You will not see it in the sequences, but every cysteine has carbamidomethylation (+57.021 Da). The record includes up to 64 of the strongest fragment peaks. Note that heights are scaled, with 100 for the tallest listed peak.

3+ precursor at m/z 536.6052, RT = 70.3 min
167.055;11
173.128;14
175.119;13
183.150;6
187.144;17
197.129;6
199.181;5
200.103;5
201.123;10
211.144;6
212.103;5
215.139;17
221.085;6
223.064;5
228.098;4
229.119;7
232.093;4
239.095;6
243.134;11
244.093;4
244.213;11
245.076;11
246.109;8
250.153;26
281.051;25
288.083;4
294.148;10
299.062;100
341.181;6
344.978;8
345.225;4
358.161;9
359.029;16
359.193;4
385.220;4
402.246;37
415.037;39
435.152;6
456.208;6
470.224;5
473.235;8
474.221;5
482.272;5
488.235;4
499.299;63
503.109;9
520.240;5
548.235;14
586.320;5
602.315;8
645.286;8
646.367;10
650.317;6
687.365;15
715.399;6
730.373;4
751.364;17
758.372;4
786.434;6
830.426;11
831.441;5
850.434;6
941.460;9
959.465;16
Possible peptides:
* FGDDLPLVTINEM(ox)K (0.90)
Mods: oxidation on M13
Elemental formula: C71H114N16O24S
Monoisotopic mass: 1606.7913 Da
Mass error: +1.6 ppm
Matched intensity: 16%
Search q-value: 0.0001
Measured neutral mass: 1606.794 Da
Explained peaks: 294.148 (y2) | 650.317 (y5) | 751.364 (y6) | 850.434 (y7) | 435.152 (b4) | 548.235 (b5) | 645.286 (b6) | 758.372 (b7) | 359.193 (y3-CH4SO) | 473.235 (y4-CH4SO) | 586.320 (y5-CH4SO) | 687.365 (y6-CH4SO) | 786.434 (y7-CH4SO) | 520.240 (a5) | 730.373 (a7)

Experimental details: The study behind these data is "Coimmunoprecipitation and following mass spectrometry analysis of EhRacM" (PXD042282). The material is from Entamoeba histolytica HM-1:IMSS. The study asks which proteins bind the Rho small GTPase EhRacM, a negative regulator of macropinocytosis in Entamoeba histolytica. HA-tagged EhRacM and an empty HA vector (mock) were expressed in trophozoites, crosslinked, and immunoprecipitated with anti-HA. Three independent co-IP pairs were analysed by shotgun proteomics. Sample details: strain: HM-1:IMSS; material: trophozoites; genotype: HA-EhRacM overexpression; treatment: DSP crosslinking; medium: BIS medium; extract: anti-HA co-immunoprecipitation eluate. Digested with trypsin. Instrument for these spectra: Orbitrap Fusion Lumos.